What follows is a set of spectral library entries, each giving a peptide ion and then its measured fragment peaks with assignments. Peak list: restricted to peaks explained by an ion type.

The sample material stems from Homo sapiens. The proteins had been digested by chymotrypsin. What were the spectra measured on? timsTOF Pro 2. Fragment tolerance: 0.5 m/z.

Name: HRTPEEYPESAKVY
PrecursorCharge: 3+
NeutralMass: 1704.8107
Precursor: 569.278
MZ: [281.18,375.71,397.24,409.27,457.24,480.31,505.77,508.95,563.63,613.80,621.33,649.31,696.38,713.35,722.37,733.35,750.37,751.37,762.88,793.42,794.42,913.42,914.42]
abundance: [94,756,725,133,861,91,162,444,130,279,150,338,306,282,77,97,1000,322,97,957,449,713,355]
assignment: ["y2+","b6++","y7++","y3+","b7++","y4+","b8++","b13+++","prec-H2O+++","b10++","b5+","b11++","y6+","b12++","a6+","b6-NH3+","b6+","b6+ iso1","b13++","y7+","y7+ iso1","b7+","b7+ iso1"]
Probability: 0.99

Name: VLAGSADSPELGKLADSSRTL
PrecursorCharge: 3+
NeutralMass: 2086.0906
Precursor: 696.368
MZ: [549.33,563.34,645.31,693.90,737.40,749.39,830.45,902.46,938.47]
abundance: [113,148,110,193,184,128,151,525,1000]
assignment: ["b12++","y5+","y12++","y13++","y14++","y7+","y16++","y18++","y19++"]
Probability: 0.99

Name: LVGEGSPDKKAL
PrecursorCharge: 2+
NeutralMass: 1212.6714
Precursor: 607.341
MZ: [213.19,270.21,331.16,459.36,460.35,501.29,525.30,541.82,550.82,598.36,671.43,672.42,755.38,758.45,797.45,815.47,816.48,944.49,1001.52,1002.52,1011.54,1100.58]
abundance: [129,110,77,376,88,586,102,661,358,191,847,177,130,262,143,545,79,141,1000,458,222,83]
assignment: ["b2+","b3+","y3+","y4+","y4+ iso1","y10++","b6-H2O+","b11++ or y11-H2O++","y11++","prec-H2O++","y6+","y6+ iso1","b8+","y7+","y8-H2O+","y8+","y8+ iso1","y9+","y10+","y10+ iso1","b10+","y11+"]
Probability: 0.99

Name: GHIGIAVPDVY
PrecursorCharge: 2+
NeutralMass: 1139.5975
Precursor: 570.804
MZ: [281.18,308.20,365.22,450.31,475.25,478.30,479.30,493.26,494.26,521.35,532.34,549.34,620.41,630.39,648.40,649.40,860.47,861.47,931.54,959.53,960.53]
abundance: [51,55,89,101,65,186,36,279,90,67,22,400,203,59,1000,362,513,247,23,167,129]
assignment: ["y2+","b3+","b4+","a5+","y4-H2O+","b5+","b5+ iso1","y4+","y4+ iso1","a6+","b6-NH3+","b6+","a7+","b7-H2O+","b7+","b7+ iso1","b9+","b9+ iso1","a10+","b10+","b10+ iso1"]
Probability: 0.99

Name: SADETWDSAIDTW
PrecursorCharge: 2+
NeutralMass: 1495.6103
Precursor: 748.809
MZ: [274.14,306.18,403.18,404.19,421.20,504.22,516.27,517.27,587.31,605.31,672.27,690.29,692.34,739.82,777.31,787.30,805.31,807.36,874.33,892.34,893.36,945.35,946.35,963.36,993.42,1076.44]
abundance: [307,392,1000,149,424,529,470,154,193,171,529,188,412,281,144,263,616,223,152,299,157,410,170,240,195,661]
assignment: ["b3+","y2+","b4+","b4+ iso1","y3+","b5+","y4-H2O+","y4-H2O+ iso1","y5-H2O+","y5+","b6-H2O+","b6+","y6+","prec-H2O++","a7+","b7-H2O+","b7+","y7+","b8-H2O+","b8+","b8+ iso1","b9-H2O+","b9-H2O+ iso1","b9+","y8+","b10+"]
Probability: 0.99